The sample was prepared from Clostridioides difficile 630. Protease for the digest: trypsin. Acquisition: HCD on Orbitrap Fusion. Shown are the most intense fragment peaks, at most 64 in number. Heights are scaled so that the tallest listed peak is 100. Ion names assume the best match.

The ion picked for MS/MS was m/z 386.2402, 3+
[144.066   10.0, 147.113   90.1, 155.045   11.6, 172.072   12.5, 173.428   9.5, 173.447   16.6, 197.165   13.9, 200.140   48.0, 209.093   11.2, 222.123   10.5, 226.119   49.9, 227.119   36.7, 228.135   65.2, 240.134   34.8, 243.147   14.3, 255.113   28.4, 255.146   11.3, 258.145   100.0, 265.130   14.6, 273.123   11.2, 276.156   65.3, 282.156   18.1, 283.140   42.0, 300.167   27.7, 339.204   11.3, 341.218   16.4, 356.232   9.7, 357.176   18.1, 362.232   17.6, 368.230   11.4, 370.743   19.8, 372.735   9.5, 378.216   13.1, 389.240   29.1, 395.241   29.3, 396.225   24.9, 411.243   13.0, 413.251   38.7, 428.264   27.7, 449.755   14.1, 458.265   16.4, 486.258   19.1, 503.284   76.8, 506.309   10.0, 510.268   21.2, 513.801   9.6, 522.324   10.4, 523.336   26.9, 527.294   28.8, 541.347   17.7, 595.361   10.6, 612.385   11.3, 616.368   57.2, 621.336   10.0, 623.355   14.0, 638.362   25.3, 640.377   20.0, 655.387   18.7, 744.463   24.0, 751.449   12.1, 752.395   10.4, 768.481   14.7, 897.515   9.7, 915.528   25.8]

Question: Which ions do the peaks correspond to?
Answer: 147.113 -> y1 +K; 276.156 -> y2 +E; 389.240 -> y3 +I; 503.284 -> y4 +N; 616.368 -> y5 +I; 744.463 -> y6 +K; 372.735 -> y6(2+); 915.528 -> y8 +GN; 458.265 -> y8(2+); 413.251 -> b4; 541.347 -> b5 +K; 768.481 -> b7 +IN; 258.145 -> y2-H2O; 486.258 -> y4-NH3; 897.515 -> y8-H2O; 449.755 -> y8-NH3(2+); 513.801 -> y9-NH3(2+); 395.241 -> b4-H2O; 396.225 -> b4-NH3; 523.336 -> b5-H2O; 751.449 -> b7-NH3; 172.072 -> internal-GN; 200.140 -> internal-IN-CO; 228.135 -> internal-IN; 243.147 -> internal-NK; 300.167 -> internal-KGN; 341.218 -> internal-INI; 356.232 -> internal-NKI; 357.176 -> internal-NIE; 428.264 -> internal-KGNK

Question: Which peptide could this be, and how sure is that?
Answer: {"IKGNKINIEK": "secure"}

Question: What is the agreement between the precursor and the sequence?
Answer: The theoretical value, m/z 386.2398, yields a relative error of +1.0 ppm.

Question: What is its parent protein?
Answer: ATP-dependent RNA helicase CshA (CD630_07610, Q189V7), residues 522 to 531.

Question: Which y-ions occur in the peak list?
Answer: y1, y2, y3, y4, y5, y6 and y8.